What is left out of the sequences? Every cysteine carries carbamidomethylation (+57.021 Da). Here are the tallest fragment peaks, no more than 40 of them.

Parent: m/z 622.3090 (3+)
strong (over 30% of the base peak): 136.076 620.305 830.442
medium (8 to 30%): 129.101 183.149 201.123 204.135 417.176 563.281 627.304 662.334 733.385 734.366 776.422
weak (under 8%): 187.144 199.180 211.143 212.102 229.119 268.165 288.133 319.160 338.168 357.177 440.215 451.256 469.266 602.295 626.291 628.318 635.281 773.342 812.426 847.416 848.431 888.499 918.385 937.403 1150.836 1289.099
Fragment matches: {"y2 +GK": 204.14, "y3 +N(+0.98)": 319.16, "y5 +PF": 563.28, "y6 +G": 620.31, "y7 +L": 733.39, "y8 +P": 830.44, "b2 +DI": 229.12, "b3 +Q": 357.18, "b6 +TWE": 773.34, "y1-H2O": 129.10, "b4-H2O": 440.22, "b5-H2O": 626.29, "a2": 201.12, "int(PL-CO)": 183.15, "int(PL)": 211.14, "int(PLG)": 268.17, "int(TW)": 288.13, "int(TWE)": 417.18, "immonium Y": 136.08}
Potential peptides:
* DIQTWEYVPLGPFN(+0.98)GK (99%)
Monoisotopic mass: 1863.9043 Da | Precursor mass error: +0.5 ppm | Order not fixed by the main ion series: D1-I2, T4-E6, Y7-V8, P12-F13, G15-K16

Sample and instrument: The specimen is from Sordaria macrospora. Experimental condition: strain: R19027 (wild type); genotype: wild type; genome: PRJNA391581; material: mycelium; time: 7 days; medium: BMM liquid medium; method: trypsin digestion, pH 8. Peptides were produced with trypsin as the protease.